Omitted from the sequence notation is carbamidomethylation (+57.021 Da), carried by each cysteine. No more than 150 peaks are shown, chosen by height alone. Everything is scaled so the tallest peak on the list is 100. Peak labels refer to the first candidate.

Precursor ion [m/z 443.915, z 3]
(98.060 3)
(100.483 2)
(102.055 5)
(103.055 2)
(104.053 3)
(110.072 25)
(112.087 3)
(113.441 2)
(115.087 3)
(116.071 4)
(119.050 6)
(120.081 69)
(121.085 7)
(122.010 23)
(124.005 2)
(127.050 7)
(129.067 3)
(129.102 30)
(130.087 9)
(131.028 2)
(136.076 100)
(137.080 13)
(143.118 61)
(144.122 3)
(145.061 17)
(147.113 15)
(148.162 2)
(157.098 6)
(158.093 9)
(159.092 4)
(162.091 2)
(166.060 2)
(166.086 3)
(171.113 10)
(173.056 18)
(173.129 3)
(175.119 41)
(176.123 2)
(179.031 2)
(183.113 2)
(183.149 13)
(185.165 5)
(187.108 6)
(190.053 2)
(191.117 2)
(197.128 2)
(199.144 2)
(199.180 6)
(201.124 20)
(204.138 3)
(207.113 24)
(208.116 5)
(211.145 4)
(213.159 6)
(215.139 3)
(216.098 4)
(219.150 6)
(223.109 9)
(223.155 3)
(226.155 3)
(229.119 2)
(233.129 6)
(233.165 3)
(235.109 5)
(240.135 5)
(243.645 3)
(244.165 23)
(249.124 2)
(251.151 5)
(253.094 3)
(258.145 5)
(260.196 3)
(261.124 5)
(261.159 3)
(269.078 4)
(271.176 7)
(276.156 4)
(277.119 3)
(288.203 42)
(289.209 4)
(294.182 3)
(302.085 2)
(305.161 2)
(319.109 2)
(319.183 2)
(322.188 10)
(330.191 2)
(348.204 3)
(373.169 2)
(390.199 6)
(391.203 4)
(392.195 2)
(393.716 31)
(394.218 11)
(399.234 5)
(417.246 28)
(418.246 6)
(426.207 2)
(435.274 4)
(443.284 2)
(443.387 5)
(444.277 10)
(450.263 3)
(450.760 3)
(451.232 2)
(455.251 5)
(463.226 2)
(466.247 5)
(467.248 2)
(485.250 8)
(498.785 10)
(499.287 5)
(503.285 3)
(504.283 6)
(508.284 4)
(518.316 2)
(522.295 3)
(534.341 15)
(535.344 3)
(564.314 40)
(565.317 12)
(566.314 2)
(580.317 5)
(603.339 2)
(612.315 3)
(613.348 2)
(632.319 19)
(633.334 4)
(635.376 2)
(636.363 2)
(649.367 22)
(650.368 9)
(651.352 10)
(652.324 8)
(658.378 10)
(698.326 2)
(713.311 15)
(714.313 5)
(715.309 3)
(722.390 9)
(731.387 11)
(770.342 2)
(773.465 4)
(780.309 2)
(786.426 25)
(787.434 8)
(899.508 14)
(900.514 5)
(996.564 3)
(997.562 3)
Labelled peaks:
175.119 y1 +R
288.203 y2 +I
435.274 y3 +F
534.341 y4 +V
649.367 y5 +D
786.426 y6 +H
393.716 y6²⁺
899.508 y7 +L
450.263 y7²⁺
996.564 y8 +P
498.785 y8²⁺
580.317 y9²⁺ +Y
171.113 b2 +GI
158.093 y1-NH3
271.176 y2-NH3
143.118 a2
183.149 internal PL-CO
211.145 internal PL
223.155 internal LH-CO
233.129 internal YP-CO
233.165 internal FI-CO
251.151 internal LH
253.094 internal HD
261.124 internal YP
261.159 internal FI
348.204 internal PLH
110.072 Imm-H
112.087 Imm-R-NH3
120.081 Imm-F
136.076 Imm-Y
121.085 Imm-F M+1
137.080 Imm-Y M+1
144.122 a2 M+1
176.123 y1 M+1
289.209 y2 M+1
394.218 y6²⁺ M+1
450.760 y7²⁺ M+1
499.287 y8²⁺ M+1
535.344 y4 M+1
650.368 y5 M+1
787.434 y6 M+1
900.514 y7 M+1
997.562 y8 M+1
Candidate: GIYPLHDVFIR
How sure: 0.99
Modified residues: none
Calculated mass: 1328.7241 Da
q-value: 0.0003
Protein: 40S ribosomal protein S3a (M513_05806, A0A085NAB9)
Protein positions: 236-246
Organism: Trichuris suis
Order not shown by the fragments: G1-I2

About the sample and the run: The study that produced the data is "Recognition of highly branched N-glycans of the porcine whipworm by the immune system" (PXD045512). Sample source (organism): Trichuris suis. The study characterises N-glycans of the porcine whipworm Trichuris suis and tests their recognition by lectins, C-reactive protein and infected pig sera using a natural glycan microarray. The deposited LC-MS/MS run is a proteomic identification of a selected SDS-PAGE gel band from worm material. The peptides come from proteins digested with trypsin. The measurements were made on Q Exactive.